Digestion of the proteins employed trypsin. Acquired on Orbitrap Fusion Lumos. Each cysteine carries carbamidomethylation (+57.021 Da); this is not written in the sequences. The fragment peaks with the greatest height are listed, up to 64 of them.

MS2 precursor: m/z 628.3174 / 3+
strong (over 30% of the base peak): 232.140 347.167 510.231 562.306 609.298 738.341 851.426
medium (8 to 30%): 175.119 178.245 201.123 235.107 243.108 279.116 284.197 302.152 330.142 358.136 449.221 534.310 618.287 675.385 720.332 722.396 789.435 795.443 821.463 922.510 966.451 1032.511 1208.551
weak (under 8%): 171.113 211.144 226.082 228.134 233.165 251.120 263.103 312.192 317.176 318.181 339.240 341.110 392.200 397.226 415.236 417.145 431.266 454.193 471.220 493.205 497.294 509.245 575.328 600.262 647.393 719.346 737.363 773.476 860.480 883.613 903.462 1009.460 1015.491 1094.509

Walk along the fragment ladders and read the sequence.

The precursor is at m/z 628.3174, its charge is 3+, and its neutral mass is 1881.930 Da.

y ions read from the C-terminal end; the starting point is water plus a proton (19.018):
y1 175.119: +156.101 = R
y2 232.140: +57.021 = G
y3 347.167: +115.027 = tentatively D
y4 510.231: +163.064 = Y
y5 609.298: +99.067 = V
y6 738.341: +129.043 = E
y7 851.426: +113.085 = L/I
y8 966.451: +115.025 = D
y9 1094.509: +128.058 = Q
y10 1208.551: +114.042 = N
MH+ minus the last y ion: 674.39 = an unresolved gap

The b-ion series, read from the N-terminus, with a start of 1.007 (one proton):
b2 171.113: +170.106 = perhaps A + V, or G + L/I (order unknown)
b3 284.197: +113.084 = L/I
b4 415.236: +131.039 = M
b5 562.306: +147.070 = F
b6 675.385: +113.079 = L/I
b7 789.435: +114.050 = N
b9 1032.511: +243.076 = perhaps D + Q, or E + N (order unknown)

What the steps support is [170.106]LMFLNQDLEVY[115.027]GR; they leave the rest open. L stands for leucine or isoleucine, which have the same mass.

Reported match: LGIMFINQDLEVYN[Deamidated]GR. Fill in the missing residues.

170.106: LG, 170.106 by calculation
115.027: N[Deamidated], 115.027 by calculation
Total: 1881.929 Da calculated, 1881.930 Da from the precursor.

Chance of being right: 99%
Annotated peaks: 171.113 b2, 175.119 y1, 228.134 int. IN, 232.140 y2, 243.108 int. NQ, 251.120 int. MF-CO, 279.116 int. MF, 284.197 b3, 302.152 int. GIM, 330.142 y3-NH3, 347.167 y3, 358.136 int. NQD, 392.200 int. IMF, 397.226 b4-H2O, 415.236 b4, 449.221 int. GIMF, 471.220 int. INQD, 493.205 y4-NH3, 510.231 y4, 534.310 a5, 562.306 b5, 609.298 y5, 647.393 a6, 675.385 b6, 720.332 y6-H2O, 738.341 y6, 789.435 b7, 851.426 y7, 966.451 y8, 1015.491 b9-NH3, 1032.511 b9, 1094.509 y9, 1208.551 y10